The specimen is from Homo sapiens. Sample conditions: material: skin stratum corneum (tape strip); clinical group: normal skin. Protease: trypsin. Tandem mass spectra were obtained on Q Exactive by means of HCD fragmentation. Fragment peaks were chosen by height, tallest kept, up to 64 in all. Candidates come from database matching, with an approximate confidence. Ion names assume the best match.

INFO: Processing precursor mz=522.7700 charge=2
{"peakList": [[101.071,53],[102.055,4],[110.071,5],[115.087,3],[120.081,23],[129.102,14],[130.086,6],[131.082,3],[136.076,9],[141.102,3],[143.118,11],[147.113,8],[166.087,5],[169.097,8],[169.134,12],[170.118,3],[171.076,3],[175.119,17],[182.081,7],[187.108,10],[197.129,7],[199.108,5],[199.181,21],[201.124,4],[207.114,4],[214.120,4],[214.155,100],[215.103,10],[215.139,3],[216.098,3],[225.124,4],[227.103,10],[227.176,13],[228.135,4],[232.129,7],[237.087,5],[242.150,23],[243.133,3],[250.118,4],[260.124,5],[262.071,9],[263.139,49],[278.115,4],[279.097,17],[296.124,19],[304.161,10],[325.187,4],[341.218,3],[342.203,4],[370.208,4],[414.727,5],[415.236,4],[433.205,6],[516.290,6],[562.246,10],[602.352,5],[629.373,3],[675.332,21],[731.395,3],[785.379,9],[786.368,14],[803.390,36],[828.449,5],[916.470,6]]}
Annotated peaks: 175.119: y_1 +R, 304.161: y_2 +E, 433.205: y_3 +E, 562.246: y_4 +E, 675.332: y_5 +L, 803.390: y_6 +Q, 916.470: y_7 +L, 242.150: b_2 +[Carbamidomethyl]-AL, 370.208: b_3 +Q, 785.379: y_6-H2O, 786.368: y_6-NH3, 101.071: a_1, 214.155: a_2, 215.139: internal LE-CO, 225.124: internal LE-H2O, 243.133: internal LE, 102.055: immonium E
Assignment: [Carbamidomethyl]-ALQLEEER
P(correct): 0.75
Other candidates: nothing close